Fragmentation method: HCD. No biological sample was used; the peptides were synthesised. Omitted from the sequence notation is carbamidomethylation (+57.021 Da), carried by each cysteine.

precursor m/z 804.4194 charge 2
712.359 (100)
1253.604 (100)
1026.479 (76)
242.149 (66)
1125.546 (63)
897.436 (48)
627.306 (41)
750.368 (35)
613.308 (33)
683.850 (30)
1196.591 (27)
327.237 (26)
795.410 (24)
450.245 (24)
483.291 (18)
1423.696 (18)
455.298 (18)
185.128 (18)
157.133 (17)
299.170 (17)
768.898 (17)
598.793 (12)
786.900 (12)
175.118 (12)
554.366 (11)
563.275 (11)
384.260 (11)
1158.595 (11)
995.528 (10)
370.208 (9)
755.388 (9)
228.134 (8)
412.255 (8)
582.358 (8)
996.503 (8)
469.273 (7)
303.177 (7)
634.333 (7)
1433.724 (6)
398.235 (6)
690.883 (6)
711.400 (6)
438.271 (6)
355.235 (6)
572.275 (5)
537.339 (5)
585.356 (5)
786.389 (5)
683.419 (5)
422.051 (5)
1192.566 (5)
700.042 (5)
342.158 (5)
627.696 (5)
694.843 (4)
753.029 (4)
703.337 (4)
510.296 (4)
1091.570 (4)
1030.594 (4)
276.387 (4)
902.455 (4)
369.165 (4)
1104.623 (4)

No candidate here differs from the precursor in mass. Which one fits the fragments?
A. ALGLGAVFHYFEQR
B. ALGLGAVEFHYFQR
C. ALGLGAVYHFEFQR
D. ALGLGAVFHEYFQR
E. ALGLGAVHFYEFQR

B. Matched b and y ions stand at 20 for A, 27 for B, 22 for C, 24 for D and 22 for E.

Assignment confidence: very high, 99%
Ion assignments:
712.359: y12++
1253.604: y10
1026.479: y7
242.149: b3
1125.546: y8
897.436: y6
627.306: y10++
750.368: y5
613.308: y4
683.850: y11++
1196.591: y9
327.237: a4
795.410: parent-H2O++
450.245: y3
483.291: b6
1423.696: y12
455.298: a6
185.128: b2
157.133: a2
299.170: internal GLGA
768.898: y13++
598.793: y9++
175.118: y1
554.366: a7
563.275: y8++
384.260: a5
1158.595: b11
995.528: b10
228.134: internal GLG
412.255: b5
582.358: b7
303.177: y2
1433.724: b13
711.400: b8
355.235: b4